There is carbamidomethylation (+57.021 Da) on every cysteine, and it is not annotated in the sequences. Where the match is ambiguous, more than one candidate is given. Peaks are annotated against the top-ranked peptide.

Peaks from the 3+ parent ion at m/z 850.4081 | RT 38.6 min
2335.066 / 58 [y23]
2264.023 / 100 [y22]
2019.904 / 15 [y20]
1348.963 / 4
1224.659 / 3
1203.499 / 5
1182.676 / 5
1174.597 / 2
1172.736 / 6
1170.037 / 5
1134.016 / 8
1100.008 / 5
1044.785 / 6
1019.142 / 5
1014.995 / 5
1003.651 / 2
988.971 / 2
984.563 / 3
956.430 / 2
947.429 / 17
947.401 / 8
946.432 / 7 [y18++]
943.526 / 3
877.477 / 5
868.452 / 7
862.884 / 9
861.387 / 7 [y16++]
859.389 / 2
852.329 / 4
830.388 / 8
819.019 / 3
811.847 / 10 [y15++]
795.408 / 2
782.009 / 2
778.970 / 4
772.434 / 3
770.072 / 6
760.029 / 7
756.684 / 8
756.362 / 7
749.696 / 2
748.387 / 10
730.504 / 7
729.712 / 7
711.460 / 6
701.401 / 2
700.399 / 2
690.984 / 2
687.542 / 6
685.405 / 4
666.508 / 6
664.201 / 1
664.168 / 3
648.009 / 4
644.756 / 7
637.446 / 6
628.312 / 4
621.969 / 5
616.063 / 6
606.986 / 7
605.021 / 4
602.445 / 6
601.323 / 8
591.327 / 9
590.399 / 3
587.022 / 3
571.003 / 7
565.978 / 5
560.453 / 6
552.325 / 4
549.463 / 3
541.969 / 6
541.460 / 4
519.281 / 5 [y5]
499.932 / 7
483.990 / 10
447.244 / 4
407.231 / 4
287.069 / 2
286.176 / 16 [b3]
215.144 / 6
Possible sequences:
* TIAPFGAGIVNMKPGDEGCDGVSEK: good, 90%
Modifications: only the fixed ones | Elemental formula: C108H173N29O38S2 | Calculated mass: 2548.1938 Da | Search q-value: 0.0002 | Species: Brucella abortus | Residues the ladder does not order: T1-I2, P4-F5, G6-A7, G8-I9, N11-D20, G21-K25

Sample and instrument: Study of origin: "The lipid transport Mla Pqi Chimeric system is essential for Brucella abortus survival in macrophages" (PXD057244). Material from Brucella abortus was analysed. Sample conditions: material: cell lysate; extract: Strep-tag affinity pull-down of MpcA (MagStrep XT beads). Protein digestion was performed with trypsin. Spectra from timsTOF Pro.